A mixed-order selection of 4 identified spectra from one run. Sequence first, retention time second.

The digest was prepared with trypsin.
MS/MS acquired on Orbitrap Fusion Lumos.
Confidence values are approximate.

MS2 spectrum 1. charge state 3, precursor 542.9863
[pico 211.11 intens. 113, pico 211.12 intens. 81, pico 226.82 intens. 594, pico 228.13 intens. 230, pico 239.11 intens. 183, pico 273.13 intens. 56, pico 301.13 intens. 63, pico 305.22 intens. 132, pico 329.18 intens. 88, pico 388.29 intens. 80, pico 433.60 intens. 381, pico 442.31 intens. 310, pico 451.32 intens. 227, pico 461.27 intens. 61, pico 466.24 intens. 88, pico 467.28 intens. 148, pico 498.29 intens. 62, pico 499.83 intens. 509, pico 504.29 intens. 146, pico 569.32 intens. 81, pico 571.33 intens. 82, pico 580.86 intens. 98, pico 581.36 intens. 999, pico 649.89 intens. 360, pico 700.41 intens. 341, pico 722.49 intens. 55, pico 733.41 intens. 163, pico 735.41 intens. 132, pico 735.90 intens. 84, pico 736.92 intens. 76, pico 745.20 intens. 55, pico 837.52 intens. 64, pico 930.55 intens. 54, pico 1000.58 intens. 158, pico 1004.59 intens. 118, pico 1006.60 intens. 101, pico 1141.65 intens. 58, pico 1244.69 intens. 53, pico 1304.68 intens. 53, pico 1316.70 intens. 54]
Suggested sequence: VQTHYDK(tmtpro)K(tmtpro) [near certain]
Fragment ions:
[pico 211.11 intens. 113 = b2-NH3, pico 211.12 intens. 81 = int(TH-CO), pico 226.82 intens. 594 = ?, pico 228.13 intens. 230 = b2, pico 239.11 intens. 183 = int(TH), pico 273.13 intens. 56 = int(HY-CO), pico 301.13 intens. 63 = int(HY), pico 305.22 intens. 132 = whole tag, pico 329.18 intens. 88 = b3, pico 388.29 intens. 80 = ?, pico 433.60 intens. 381 = y5³⁺, pico 442.31 intens. 310 = y2²⁺, pico 451.32 intens. 227 = y1, pico 461.27 intens. 61 = ?, pico 466.24 intens. 88 = b4, pico 467.28 intens. 148 = y6³⁺, pico 498.29 intens. 62 = ?, pico 499.83 intens. 509 = y3²⁺, pico 504.29 intens. 146 = ?, pico 569.32 intens. 81 = ?, pico 571.33 intens. 82 = ?, pico 580.86 intens. 98 = ?, pico 581.36 intens. 999 = y4²⁺, pico 649.89 intens. 360 = y5²⁺, pico 700.41 intens. 341 = y6²⁺, pico 722.49 intens. 55 = ?, pico 733.41 intens. 163 = ?, pico 735.41 intens. 132 = ?, pico 735.90 intens. 84 = ?, pico 736.92 intens. 76 = ?, pico 745.20 intens. 55 = ?, pico 837.52 intens. 64 = ?, pico 930.55 intens. 54 = ?, pico 1000.58 intens. 158 = ?, pico 1004.59 intens. 118 = ?, pico 1006.60 intens. 101 = ?, pico 1141.65 intens. 58 = ?, pico 1244.69 intens. 53 = ?, pico 1304.68 intens. 53 = ?, pico 1316.70 intens. 54 = ?]
Elution time: 30.6 minutes

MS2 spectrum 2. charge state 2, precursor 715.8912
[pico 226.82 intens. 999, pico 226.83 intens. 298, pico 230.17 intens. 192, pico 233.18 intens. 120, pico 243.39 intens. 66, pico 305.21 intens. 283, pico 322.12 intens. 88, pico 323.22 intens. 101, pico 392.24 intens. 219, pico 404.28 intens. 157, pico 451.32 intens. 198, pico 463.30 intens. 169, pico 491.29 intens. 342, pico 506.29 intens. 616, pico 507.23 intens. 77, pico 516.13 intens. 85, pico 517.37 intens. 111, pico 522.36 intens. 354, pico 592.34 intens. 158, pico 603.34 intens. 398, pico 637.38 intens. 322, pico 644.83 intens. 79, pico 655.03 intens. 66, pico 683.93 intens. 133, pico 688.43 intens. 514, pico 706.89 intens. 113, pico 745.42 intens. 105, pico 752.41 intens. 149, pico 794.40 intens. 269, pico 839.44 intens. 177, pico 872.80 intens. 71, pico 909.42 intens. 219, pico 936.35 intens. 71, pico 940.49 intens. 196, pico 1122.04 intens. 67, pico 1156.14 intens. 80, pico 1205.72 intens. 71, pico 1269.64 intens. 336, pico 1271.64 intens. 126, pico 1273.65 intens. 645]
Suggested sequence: (tmtpro)-WTSN(deam)DAK(tmtpro) [near certain]
Fragment ions:
[pico 226.82 intens. 999 = ?, pico 226.83 intens. 298 = ?, pico 230.17 intens. 192 = ?, pico 233.18 intens. 120 = ?, pico 243.39 intens. 66 = ?, pico 305.21 intens. 283 = whole tag, pico 322.12 intens. 88 = ?, pico 323.22 intens. 101 = ?, pico 392.24 intens. 219 = ?, pico 404.28 intens. 157 = ?, pico 451.32 intens. 198 = y1, pico 463.30 intens. 169 = a1, pico 491.29 intens. 342 = b1, pico 506.29 intens. 616 = ?, pico 507.23 intens. 77 = ?, pico 516.13 intens. 85 = ?, pico 517.37 intens. 111 = ?, pico 522.36 intens. 354 = y2, pico 592.34 intens. 158 = b2, pico 603.34 intens. 398 = ?, pico 637.38 intens. 322 = y3, pico 644.83 intens. 79 = ?, pico 655.03 intens. 66 = ?, pico 683.93 intens. 133 = ?, pico 688.43 intens. 514 = ?, pico 706.89 intens. 113 = prec-H2O²⁺, pico 745.42 intens. 105 = ?, pico 752.41 intens. 149 = y4, pico 794.40 intens. 269 = b4, pico 839.44 intens. 177 = y5, pico 872.80 intens. 71 = ?, pico 909.42 intens. 219 = b5, pico 936.35 intens. 71 = ?, pico 940.49 intens. 196 = y6, pico 1122.04 intens. 67 = ?, pico 1156.14 intens. 80 = ?, pico 1205.72 intens. 71 = ?, pico 1269.64 intens. 336 = ?, pico 1271.64 intens. 126 = ?, pico 1273.65 intens. 645 = ?]
Elution time: 50.9 minutes

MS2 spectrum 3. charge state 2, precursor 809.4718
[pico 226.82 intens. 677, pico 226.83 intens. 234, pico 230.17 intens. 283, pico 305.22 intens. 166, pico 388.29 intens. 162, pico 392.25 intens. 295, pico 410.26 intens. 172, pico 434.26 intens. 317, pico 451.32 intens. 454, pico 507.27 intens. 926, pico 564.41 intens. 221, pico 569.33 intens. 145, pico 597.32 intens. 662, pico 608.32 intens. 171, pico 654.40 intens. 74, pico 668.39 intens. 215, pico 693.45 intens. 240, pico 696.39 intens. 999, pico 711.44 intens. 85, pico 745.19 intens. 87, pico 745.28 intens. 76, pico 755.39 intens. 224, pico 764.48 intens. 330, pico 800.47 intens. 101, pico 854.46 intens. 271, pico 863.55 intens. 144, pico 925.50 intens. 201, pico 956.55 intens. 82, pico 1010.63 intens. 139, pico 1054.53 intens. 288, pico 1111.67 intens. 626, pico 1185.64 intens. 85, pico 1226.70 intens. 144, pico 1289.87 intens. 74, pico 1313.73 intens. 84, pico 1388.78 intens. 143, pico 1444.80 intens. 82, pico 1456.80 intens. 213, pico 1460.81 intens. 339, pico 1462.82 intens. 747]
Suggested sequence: (tmtpro)-SN(deam)TFVAELK(tmtpro) [near certain]
Fragment ions:
[pico 226.82 intens. 677 = ?, pico 226.83 intens. 234 = ?, pico 230.17 intens. 283 = ?, pico 305.22 intens. 166 = whole tag, pico 388.29 intens. 162 = ?, pico 392.25 intens. 295 = b1, pico 410.26 intens. 172 = ?, pico 434.26 intens. 317 = ?, pico 451.32 intens. 454 = y1, pico 507.27 intens. 926 = b2, pico 564.41 intens. 221 = y2, pico 569.33 intens. 145 = ?, pico 597.32 intens. 662 = ?, pico 608.32 intens. 171 = b3, pico 654.40 intens. 74 = ?, pico 668.39 intens. 215 = ?, pico 693.45 intens. 240 = y3, pico 696.39 intens. 999 = ?, pico 711.44 intens. 85 = ?, pico 745.19 intens. 87 = ?, pico 745.28 intens. 76 = ?, pico 755.39 intens. 224 = b4, pico 764.48 intens. 330 = y4, pico 800.47 intens. 101 = prec-H2O²⁺, pico 854.46 intens. 271 = b5, pico 863.55 intens. 144 = y5, pico 925.50 intens. 201 = b6, pico 956.55 intens. 82 = ?, pico 1010.63 intens. 139 = y6, pico 1054.53 intens. 288 = b7, pico 1111.67 intens. 626 = y7, pico 1185.64 intens. 85 = ?, pico 1226.70 intens. 144 = y8, pico 1289.87 intens. 74 = ?, pico 1313.73 intens. 84 = ?, pico 1388.78 intens. 143 = ?, pico 1444.80 intens. 82 = ?, pico 1456.80 intens. 213 = ?, pico 1460.81 intens. 339 = ?, pico 1462.82 intens. 747 = ?]
Elution time: 69.9 minutes

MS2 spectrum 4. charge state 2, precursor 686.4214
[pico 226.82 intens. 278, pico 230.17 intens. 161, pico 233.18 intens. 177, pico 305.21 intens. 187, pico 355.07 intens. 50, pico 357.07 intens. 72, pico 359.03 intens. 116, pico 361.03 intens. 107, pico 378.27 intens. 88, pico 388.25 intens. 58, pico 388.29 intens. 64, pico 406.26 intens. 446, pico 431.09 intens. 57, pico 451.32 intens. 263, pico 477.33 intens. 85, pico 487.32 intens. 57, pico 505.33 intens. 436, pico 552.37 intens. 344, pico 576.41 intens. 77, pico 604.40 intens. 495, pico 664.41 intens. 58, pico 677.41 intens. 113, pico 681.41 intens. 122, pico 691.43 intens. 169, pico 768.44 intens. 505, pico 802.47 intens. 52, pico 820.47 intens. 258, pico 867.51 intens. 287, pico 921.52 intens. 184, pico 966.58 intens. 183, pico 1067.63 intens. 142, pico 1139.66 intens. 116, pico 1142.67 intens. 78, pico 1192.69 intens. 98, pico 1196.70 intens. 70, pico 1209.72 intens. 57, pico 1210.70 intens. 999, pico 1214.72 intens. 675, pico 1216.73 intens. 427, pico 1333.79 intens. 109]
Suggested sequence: (tmtpro)-TVVSETK(tmtpro) [near certain]
Fragment ions:
[pico 226.82 intens. 278 = ?, pico 230.17 intens. 161 = ?, pico 233.18 intens. 177 = ?, pico 305.21 intens. 187 = whole tag, pico 355.07 intens. 50 = ?, pico 357.07 intens. 72 = ?, pico 359.03 intens. 116 = ?, pico 361.03 intens. 107 = ?, pico 378.27 intens. 88 = a1, pico 388.25 intens. 58 = ?, pico 388.29 intens. 64 = ?, pico 406.26 intens. 446 = b1, pico 431.09 intens. 57 = ?, pico 451.32 intens. 263 = y1, pico 477.33 intens. 85 = a2, pico 487.32 intens. 57 = b2-H2O, pico 505.33 intens. 436 = b2, pico 552.37 intens. 344 = y2, pico 576.41 intens. 77 = a3, pico 604.40 intens. 495 = b3, pico 664.41 intens. 58 = ?, pico 677.41 intens. 113 = prec-H2O²⁺, pico 681.41 intens. 122 = y3, pico 691.43 intens. 169 = b4, pico 768.44 intens. 505 = y4, pico 802.47 intens. 52 = b5-H2O, pico 820.47 intens. 258 = b5, pico 867.51 intens. 287 = y5, pico 921.52 intens. 184 = b6, pico 966.58 intens. 183 = y6, pico 1067.63 intens. 142 = ?, pico 1139.66 intens. 116 = ?, pico 1142.67 intens. 78 = ?, pico 1192.69 intens. 98 = ?, pico 1196.70 intens. 70 = ?, pico 1209.72 intens. 57 = ?, pico 1210.70 intens. 999 = ?, pico 1214.72 intens. 675 = ?, pico 1216.73 intens. 427 = ?, pico 1333.79 intens. 109 = ?]
Elution time: 44.8 minutes